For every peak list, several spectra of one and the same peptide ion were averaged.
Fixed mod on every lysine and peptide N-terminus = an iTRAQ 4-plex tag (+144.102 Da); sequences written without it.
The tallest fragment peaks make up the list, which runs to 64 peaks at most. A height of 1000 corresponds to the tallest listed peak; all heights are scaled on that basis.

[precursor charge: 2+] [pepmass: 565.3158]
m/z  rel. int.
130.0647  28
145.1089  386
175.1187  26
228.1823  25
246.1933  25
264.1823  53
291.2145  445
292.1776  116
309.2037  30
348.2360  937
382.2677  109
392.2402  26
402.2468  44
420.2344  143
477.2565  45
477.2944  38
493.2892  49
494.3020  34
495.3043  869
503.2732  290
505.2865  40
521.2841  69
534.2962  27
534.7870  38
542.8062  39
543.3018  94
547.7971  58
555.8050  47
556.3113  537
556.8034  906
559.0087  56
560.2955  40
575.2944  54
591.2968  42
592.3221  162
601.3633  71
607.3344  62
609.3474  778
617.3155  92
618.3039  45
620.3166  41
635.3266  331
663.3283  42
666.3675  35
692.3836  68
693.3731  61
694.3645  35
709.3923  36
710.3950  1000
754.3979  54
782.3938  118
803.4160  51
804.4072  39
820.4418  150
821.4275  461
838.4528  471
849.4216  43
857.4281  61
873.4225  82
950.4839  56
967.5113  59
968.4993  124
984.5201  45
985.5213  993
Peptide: FQTNFGK
Confidence: 0.99
Close rivals: nothing close
Modifications: only the fixed ones | Chemical formula: C47[13C]6H80N12[15N]2O13 | Bonds covered: 6 of 6 | Order taken from the database: none
Marked peaks:
* 291.2145 = y1
* 348.2360 = y2
* 495.3043 = y3
* 609.3474 = y4
* 710.3950 = y5
* 838.4528 = y6
* 292.1776 = b1
* 420.2344 = b2
* 521.2841 = b3
* 635.3266 = b4
* 782.3938 = b5
* 477.2944 = y3-18
* 592.3221 = y4-17
* 692.3836 = y5-18
* 693.3731 = y5-17
* 820.4418 = y6-18
* 503.2732 = b3-18
* 617.3155 = b4-18
* 618.3039 = b4-17
* 264.1823 = a1
* 392.2402 = a2
* 493.2892 = a3
* 607.3344 = a4
* 754.3979 = a5
* 556.3113 = parent-18^2+
* 556.8034 = parent-17^2+
* 145.1089 = cleaved tag
* 694.3645 = y5-17 iso1

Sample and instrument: Species sampled: Plasmodium falciparum. The fragmentation method was HCD.